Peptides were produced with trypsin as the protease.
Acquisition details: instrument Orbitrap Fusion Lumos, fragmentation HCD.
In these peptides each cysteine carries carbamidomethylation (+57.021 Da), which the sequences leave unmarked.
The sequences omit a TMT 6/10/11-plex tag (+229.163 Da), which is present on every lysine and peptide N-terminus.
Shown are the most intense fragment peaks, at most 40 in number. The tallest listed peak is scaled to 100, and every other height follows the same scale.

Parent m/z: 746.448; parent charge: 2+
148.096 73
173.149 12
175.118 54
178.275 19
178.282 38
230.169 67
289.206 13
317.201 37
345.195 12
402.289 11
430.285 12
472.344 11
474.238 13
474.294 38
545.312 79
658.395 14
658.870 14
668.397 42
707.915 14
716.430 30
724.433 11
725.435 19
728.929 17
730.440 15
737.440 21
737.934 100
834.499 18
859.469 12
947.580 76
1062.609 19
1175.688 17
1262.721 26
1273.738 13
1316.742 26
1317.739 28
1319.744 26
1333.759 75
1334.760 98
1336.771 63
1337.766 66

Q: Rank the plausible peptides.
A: SLDLSNTKR
Posterior probability: 0.99
Other possibilities: none close

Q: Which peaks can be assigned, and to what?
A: {"y1": 175.118, "y5": 834.499, "y6": 947.580, "y6²⁺": 474.294, "y7": 1062.609, "y8": 1175.688, "b1": 317.201, "b2": 430.285, "b3": 545.312, "b4": 658.395, "b6": 859.469, "y4-NH3": 730.440, "a1": 289.206, "a2": 402.289, "precursor-H2O²⁺": 737.440, "precursor-NH3²⁺": 737.934, "tag ion": 230.169}

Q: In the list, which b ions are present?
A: b1, b2, b3, b4 and b6.

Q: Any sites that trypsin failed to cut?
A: 1 missed: after K8.